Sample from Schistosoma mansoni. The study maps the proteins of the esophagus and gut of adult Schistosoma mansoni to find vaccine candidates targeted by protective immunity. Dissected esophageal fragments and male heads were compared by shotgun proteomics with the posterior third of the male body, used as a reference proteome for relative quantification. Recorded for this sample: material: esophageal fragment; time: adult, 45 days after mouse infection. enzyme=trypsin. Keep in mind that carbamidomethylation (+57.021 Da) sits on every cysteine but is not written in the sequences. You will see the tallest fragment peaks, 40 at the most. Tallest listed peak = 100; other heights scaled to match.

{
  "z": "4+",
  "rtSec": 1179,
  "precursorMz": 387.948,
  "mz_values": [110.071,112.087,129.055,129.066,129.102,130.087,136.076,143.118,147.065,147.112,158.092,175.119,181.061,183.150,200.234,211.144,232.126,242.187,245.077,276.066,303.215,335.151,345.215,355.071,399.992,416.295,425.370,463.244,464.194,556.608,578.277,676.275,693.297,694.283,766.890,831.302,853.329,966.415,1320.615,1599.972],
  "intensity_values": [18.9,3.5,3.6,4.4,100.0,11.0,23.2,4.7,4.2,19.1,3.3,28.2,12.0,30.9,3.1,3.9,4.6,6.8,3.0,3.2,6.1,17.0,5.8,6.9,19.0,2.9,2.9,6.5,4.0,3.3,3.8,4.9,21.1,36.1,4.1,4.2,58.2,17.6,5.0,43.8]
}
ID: LKDEQIKTEECR (highly likely)
Mods: only the fixed ones | Share of listed intensity explained: 18% | Bond coverage: 5 of 11 | Protein match: Transport and Golgi organization protein 1 (A0A3Q0KDP6) | Taxon: Schistosoma mansoni | Neutral mass: 1547.763 Da | Stretches of unproven order: L1-K2, D3-K7, T8-E9
Peaks accounted for: 175.119 -> y1, 335.151 -> y2, 464.194 -> y3, 694.283 -> y5, 242.187 -> b2, 158.092 -> y1-NH3, 676.275 -> y5-H2O, 112.087 -> immonium R-NH3